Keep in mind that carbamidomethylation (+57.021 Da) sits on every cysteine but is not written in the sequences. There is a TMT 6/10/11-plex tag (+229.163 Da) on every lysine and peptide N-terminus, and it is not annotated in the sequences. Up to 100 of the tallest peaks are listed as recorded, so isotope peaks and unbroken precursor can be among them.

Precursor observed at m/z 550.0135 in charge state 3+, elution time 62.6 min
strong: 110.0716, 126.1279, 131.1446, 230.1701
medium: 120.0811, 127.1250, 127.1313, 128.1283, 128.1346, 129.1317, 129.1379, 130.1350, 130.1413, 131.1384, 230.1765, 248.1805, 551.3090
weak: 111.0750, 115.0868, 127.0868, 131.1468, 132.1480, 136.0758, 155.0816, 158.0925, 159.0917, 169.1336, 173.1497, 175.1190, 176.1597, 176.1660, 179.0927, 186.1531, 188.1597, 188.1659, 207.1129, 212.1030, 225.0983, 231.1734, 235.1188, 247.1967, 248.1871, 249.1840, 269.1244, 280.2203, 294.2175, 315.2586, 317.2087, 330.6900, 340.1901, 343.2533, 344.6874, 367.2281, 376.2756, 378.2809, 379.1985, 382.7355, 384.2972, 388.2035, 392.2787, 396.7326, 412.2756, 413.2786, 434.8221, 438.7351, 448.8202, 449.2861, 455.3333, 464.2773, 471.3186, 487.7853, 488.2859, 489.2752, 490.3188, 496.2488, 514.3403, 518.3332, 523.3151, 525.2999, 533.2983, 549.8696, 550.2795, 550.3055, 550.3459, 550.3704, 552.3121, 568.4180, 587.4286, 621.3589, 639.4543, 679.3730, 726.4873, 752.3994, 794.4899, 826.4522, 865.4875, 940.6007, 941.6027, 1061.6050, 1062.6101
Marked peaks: 376.2756 y(1), 490.3188 y(2), 621.3589 y(3), 752.3994 y(4), 865.4875 y(5), 1061.6050 y(7), 587.4286 b(1), 294.2175 b(1) 2+, 392.2787 b(3) 2+, 448.8202 b(4) 2+, 514.3403 b(5) 2+, 230.1701 cleaved tag, 126.1279 reporter, 127.1250 reporter, 127.1313 reporter, 128.1283 reporter, 128.1346 reporter, 129.1317 reporter, 129.1379 reporter, 130.1350 reporter, 130.1413 reporter, 131.1384 reporter, 131.1446 reporter, 131.1468 reporter, 132.1480 reporter isotope, 231.1734 cleaved tag isotope, 1062.6101 y(7) isotope
Hits: {"KPVLMMNK": "85%"}
PTMs: only the fixed ones; Elemental formula: C66[13C]12H137N14[15N]3O16S2; Theoretical neutral mass: 1647.0184 Da; Intensity explained: 60%; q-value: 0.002; Protein: Elongation factor 2 (EEF2, P13639); Location: 152-159; Protein's organism: Homo sapiens; Cleavage: one end was not made by the enzyme

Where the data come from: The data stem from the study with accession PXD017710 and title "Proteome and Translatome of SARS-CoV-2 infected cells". Source species: Homo sapiens. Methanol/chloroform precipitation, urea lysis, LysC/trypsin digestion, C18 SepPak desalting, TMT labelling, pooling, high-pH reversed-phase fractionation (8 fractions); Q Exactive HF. Sample conditions: run type: fraction series; material: cells; fraction: 8. Peptides were produced with trypsin as the protease. Recorded with HCD fragmentation (instrument: Q Exactive HF).